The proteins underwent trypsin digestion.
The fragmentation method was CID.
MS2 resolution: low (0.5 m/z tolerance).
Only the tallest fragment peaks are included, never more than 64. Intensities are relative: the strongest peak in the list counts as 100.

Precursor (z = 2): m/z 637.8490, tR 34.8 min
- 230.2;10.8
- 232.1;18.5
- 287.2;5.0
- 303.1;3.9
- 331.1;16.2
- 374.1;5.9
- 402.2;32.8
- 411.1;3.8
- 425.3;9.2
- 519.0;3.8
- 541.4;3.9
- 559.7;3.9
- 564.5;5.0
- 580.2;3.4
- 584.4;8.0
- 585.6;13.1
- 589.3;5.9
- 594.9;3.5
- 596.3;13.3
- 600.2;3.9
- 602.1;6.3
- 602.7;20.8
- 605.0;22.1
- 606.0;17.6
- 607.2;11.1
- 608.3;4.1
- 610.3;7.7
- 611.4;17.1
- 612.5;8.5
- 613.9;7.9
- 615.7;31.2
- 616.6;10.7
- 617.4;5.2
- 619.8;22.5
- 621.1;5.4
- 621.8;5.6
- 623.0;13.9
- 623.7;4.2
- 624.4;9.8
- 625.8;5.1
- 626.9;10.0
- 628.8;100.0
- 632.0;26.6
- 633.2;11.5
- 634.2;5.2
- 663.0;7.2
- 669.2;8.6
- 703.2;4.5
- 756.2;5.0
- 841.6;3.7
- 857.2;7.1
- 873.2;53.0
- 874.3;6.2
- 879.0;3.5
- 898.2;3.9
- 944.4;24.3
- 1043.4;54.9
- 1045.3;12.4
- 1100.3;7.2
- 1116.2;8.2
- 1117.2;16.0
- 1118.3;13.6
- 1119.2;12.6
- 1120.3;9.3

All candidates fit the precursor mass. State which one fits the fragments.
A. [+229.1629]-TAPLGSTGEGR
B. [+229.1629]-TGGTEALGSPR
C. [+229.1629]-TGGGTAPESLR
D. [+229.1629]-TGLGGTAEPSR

A
Compare the matched b and y ions: 14 for A, 4 for B, 3 for C and 5 for D.

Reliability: 0.99
Interpreted peaks:
- parent-H2O^2, 628.8
- b9, 1043.4
- y9, 873.2
- b2, 402.2
- y10, 944.4
- y2, 232.1
- b1, 331.1
- b5, 669.2
- a4, 584.4
- y9 isotope, 874.3
- a2, 374.1
- a1, 303.1